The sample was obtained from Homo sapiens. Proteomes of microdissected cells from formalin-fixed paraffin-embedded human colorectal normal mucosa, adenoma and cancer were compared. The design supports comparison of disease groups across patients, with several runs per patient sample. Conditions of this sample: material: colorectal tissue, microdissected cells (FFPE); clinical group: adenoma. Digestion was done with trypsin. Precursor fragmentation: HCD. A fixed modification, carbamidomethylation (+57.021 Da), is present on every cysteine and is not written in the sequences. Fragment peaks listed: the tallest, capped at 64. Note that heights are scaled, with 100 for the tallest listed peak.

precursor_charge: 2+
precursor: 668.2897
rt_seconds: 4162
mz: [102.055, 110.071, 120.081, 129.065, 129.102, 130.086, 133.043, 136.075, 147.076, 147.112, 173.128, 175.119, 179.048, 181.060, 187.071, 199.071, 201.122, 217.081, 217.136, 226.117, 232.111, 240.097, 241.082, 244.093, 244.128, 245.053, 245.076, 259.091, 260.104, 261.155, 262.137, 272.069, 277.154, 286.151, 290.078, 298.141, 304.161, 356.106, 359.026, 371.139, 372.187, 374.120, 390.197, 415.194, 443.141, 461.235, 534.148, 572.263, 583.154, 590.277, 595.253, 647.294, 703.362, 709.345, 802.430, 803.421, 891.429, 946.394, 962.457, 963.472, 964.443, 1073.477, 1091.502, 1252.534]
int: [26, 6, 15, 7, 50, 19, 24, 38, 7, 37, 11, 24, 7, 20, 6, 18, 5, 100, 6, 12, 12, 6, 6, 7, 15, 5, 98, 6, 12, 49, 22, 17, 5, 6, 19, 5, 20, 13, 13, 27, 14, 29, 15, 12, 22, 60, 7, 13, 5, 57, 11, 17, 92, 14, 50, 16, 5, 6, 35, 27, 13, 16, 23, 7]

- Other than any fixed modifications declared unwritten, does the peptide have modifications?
  No modification to report.

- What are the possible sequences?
  DEECVLEAENK (confident, 99%)

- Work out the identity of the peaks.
    102.055 imm(E)
  129.102 y1-H2O
  130.086 y1-NH3
  133.043 imm(C(cam))
  147.112 y1
  217.081 a2
  232.111 int. CV-CO
  241.082 int. EE-H2O
  244.093 int. EN
  244.128 y2-NH3
  245.076 b2
  259.091 int. EE
  260.104 int. CV
  261.155 y2
  272.069 int. EC-H2O
  290.078 int. EC
  356.106 b3-H2O
  372.187 y3-H2O
  374.120 b3
  390.197 y3
  461.235 y4
  534.148 b4
  572.263 y5-H2O
  590.277 y5
  703.362 y6
  802.430 y7
  962.457 y8
  1091.502 y9